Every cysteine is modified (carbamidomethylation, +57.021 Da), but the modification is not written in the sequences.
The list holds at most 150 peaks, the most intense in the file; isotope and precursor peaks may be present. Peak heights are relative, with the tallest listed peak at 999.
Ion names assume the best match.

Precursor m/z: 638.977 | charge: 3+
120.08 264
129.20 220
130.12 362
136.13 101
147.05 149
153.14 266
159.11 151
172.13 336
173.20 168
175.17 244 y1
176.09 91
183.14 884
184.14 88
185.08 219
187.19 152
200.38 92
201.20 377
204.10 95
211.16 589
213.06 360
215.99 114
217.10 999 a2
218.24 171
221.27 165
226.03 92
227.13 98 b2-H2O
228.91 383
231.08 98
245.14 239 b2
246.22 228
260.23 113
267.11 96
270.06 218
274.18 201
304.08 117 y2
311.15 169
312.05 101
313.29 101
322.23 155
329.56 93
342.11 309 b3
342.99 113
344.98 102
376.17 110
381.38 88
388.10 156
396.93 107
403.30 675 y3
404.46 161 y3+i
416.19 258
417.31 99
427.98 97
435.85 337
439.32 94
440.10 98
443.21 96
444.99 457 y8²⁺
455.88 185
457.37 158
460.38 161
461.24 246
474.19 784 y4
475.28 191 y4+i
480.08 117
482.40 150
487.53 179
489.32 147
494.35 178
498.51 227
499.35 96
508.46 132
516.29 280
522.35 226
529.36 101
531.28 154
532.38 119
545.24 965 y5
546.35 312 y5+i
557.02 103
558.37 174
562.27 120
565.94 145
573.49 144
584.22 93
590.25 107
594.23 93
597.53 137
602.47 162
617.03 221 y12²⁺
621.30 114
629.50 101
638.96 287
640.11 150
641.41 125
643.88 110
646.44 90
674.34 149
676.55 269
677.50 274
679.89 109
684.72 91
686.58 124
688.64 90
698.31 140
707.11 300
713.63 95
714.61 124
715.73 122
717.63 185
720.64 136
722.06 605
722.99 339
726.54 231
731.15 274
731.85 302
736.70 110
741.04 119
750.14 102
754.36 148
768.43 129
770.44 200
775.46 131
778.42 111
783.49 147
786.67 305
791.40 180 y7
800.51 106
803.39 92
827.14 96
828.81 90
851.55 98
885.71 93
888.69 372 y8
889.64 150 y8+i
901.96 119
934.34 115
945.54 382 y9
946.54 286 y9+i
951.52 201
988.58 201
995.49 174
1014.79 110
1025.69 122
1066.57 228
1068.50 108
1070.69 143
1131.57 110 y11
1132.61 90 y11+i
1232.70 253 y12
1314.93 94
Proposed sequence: MIPIPMTGEGPDMAAVER 99%
Mods: none
Chemical formula: C81H135N21O26S3
Calculated mass: 1913.9049 Da
Explained intensity: 26%
Backbone bonds with an ion: 12 of 17

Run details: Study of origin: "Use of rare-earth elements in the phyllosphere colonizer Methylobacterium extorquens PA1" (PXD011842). The sample was obtained from Methylorubrum extorquens PA1. Conditions of this sample: strain: PA1; material: bacterial cells. Peptides were generated by digestion with trypsin. Precursors were fragmented using HCD; instrument: Orbitrap Fusion. Fragment masses are of low resolution, good to about 0.5 m/z.